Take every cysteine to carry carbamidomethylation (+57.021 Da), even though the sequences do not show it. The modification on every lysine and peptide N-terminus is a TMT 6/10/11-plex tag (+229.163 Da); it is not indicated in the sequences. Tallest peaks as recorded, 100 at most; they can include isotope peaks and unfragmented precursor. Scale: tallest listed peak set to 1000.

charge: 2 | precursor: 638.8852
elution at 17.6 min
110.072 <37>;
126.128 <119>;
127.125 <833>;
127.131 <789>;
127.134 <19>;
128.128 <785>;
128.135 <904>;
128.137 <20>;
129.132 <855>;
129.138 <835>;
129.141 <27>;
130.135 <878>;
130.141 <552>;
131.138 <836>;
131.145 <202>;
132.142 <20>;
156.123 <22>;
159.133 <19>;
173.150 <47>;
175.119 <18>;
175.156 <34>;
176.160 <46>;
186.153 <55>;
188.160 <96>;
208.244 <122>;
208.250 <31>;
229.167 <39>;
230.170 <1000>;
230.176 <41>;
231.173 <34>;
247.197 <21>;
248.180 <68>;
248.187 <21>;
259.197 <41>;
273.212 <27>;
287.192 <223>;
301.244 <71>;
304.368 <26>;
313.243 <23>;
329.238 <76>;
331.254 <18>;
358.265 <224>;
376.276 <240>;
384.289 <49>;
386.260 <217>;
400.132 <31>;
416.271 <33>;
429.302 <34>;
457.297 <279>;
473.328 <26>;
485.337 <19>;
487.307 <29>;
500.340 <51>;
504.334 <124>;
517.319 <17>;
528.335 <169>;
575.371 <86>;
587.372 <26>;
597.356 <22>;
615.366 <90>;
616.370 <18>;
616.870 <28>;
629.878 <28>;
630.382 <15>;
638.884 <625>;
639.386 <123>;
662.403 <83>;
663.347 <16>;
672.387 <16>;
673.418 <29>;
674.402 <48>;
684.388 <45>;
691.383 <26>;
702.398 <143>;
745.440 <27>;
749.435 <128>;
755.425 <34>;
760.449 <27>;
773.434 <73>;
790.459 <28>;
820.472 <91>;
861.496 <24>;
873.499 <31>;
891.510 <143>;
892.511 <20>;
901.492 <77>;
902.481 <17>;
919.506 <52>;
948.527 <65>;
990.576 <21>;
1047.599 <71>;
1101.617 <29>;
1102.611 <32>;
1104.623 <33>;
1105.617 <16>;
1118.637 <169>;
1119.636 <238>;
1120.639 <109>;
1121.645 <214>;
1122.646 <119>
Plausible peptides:
* GVAASSAQK, probability 0.99
Modifications: only the fixed ones
Calculated mass: 1275.7552 Da
Error: +0.5 ppm
Share of listed intensity explained: 83%
Bonds covered: 8 of 8
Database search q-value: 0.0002
From protein: ATP-dependent RNA helicase DDX55 (DDX55, Q8NHQ9)
Residues: 229-237
Species: Homo sapiens
Measured neutral mass: 1275.756 Da
Order not shown by the fragments: none
Fragment matches:
230.170,tag ion
128.135,tag reporter
130.135,tag reporter
129.132,tag reporter
131.138,tag reporter
129.138,tag reporter
127.125,tag reporter
127.131,tag reporter
128.128,tag reporter
638.884,p²⁺
130.141,tag reporter
457.297,b3
376.276,y1
358.265,a2
287.192,b1
386.260,b2
131.145,tag reporter
528.335,b4
702.398,b6
891.510,y7
749.435,y5
504.334,y2
639.386,p²⁺+i
126.128,tag reporter
820.472,y6
615.366,b5
575.371,y3
662.403,y4
901.492,b8
773.434,b7
500.340,a4
674.402,a6
684.388,b6-H2O
259.197,a1
231.173,tag ion+i
429.302,a3
755.425,b7-H2O
873.499,y7-H2O
487.307,y2-NH3
629.878,p-H2O²⁺
745.440,a7
129.141,tag reporter
587.372,a5
597.356,b5-H2O
990.576,y8
892.511,y7+i
132.142,tag reporter+i
128.137,tag reporter
127.134,tag reporter
616.370,b5+i
630.382,p-H2O²⁺+i

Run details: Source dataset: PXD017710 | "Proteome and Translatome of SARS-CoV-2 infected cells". Material from Homo sapiens was analysed. Recorded for this sample: run type: fraction series; material: cells; fraction: 5. Protease for the digest: trypsin. The spectra come from Q Exactive HF, and fragmentation was by HCD.